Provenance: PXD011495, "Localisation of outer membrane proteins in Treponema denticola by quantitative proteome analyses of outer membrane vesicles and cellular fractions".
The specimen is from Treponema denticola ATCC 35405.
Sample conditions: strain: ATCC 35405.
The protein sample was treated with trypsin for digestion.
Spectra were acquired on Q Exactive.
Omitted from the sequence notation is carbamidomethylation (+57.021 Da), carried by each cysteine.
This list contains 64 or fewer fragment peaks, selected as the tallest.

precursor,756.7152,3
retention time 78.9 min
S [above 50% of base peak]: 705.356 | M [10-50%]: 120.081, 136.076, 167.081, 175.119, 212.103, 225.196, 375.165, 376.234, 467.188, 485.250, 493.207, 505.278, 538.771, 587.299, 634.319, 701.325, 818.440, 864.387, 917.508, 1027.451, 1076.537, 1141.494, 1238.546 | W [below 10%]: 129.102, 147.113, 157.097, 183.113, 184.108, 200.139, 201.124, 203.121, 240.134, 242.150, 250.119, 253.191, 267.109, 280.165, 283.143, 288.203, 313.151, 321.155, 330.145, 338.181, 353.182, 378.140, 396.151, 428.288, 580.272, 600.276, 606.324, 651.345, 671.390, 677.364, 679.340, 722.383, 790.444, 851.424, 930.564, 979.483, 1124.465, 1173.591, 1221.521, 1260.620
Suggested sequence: (+26.02)-LVHEEALVIPNYYTDFYR, probability 90%
Modified residues: an acetaldehyde adduct on the N-terminus
Precursor error: -1.1 ppm
Matched intensity: 73%
Bonds covered: 15 of 17
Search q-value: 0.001
Ions assigned: 705.356 = b6, 818.440 = b7, 212.103 = internal PN, 1238.546 = y9, 634.319 = b5, 485.250 = y3, 136.076 = imm(Y), 701.325 = y5, 864.387 = y6, 1027.451 = y7, 376.234 = b3, 1141.494 = y8, 505.278 = b4, 175.119 = y1, 120.081 = imm(F), 917.508 = b8, 375.165 = internal PNY, 467.188 = internal HEEA, 267.109 = internal HE, 600.276 = y4, 184.108 = internal PN-CO, 790.444 = a7, 396.151 = internal HEE, 1221.521 = y9-NH3, 321.155 = y2-NH3, 338.181 = y2, 1124.465 = y8-NH3, 606.324 = a5, 353.182 = b6^2, 378.140 = internal HEE-H2O, 677.364 = a6